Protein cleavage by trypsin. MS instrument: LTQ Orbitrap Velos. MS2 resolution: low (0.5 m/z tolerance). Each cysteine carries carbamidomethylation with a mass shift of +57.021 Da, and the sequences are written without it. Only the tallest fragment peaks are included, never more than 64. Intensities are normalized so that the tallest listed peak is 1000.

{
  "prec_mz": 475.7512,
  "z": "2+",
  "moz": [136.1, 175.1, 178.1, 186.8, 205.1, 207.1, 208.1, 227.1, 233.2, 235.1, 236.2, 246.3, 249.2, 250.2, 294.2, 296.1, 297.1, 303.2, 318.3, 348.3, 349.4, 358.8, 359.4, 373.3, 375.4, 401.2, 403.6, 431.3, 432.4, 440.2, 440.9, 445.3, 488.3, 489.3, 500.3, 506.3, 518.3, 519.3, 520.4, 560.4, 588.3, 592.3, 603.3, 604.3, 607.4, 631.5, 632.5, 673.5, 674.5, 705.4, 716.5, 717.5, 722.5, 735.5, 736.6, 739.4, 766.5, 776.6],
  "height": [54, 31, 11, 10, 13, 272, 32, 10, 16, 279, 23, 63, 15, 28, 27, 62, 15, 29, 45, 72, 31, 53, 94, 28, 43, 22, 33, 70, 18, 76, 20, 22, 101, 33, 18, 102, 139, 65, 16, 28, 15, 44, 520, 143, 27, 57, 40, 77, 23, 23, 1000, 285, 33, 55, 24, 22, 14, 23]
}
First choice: AYLDELAR [99%]
PTMs: none; Molecular formula: C42H67N11O14; Calculated mass: 949.4869 Da; Backbone bonds with an ion: 6 of 7; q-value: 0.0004; Observed mass: 949.488 Da; Residues whose order the peaks leave open: A1-Y2
Ions assigned: {"imm(Y)": 136.1, "y1": 175.1, "a2": 207.1, "b2": 235.1, "y2": 246.3, "b3": 348.3, "y3": 359.4, "b4-18": 445.3, "y4": 488.3, "y4 isotope": 489.3, "b5": 592.3, "y5": 603.3, "y5 isotope": 604.3, "b6": 705.4, "y6": 716.5, "y6 isotope": 717.5, "b7": 776.6}